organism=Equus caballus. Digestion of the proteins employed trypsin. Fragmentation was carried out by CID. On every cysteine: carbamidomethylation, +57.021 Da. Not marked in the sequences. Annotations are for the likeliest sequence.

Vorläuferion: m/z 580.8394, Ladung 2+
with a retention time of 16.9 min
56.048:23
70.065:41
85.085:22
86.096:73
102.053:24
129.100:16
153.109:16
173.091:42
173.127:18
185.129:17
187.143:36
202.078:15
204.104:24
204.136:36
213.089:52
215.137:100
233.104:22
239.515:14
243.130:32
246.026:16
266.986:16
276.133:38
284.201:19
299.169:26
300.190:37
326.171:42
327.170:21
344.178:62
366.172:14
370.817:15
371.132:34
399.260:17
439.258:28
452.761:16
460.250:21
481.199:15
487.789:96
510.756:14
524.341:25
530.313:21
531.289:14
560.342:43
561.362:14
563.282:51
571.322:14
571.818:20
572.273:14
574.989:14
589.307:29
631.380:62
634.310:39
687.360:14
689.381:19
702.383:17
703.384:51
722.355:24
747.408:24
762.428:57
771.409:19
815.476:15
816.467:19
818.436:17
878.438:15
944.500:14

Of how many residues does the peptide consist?
11 residues long.

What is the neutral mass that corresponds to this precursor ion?
M = (m/z − 1.00728) × 2 = 1159.664 Da.

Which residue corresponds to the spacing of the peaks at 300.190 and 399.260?
Observed 99.070, residue mass 99.068, matched to valine (V).

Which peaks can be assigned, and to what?
  86.096 L/I immonium
  300.190 b3+
  399.260 b4+
  487.789 y9++
  560.342 y5+
  631.380 y6+
  762.428 y7+

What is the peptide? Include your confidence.
SVLVMAGSLKR (near certain)

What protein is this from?
Dynein axonemal heavy chain 6 (DNAH6, A0A9L0R6W5), residues 1647 to 1657.

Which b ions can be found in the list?
b3 and b4.

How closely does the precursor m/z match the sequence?
Computed m/z 580.8446, giving -9.0 ppm error.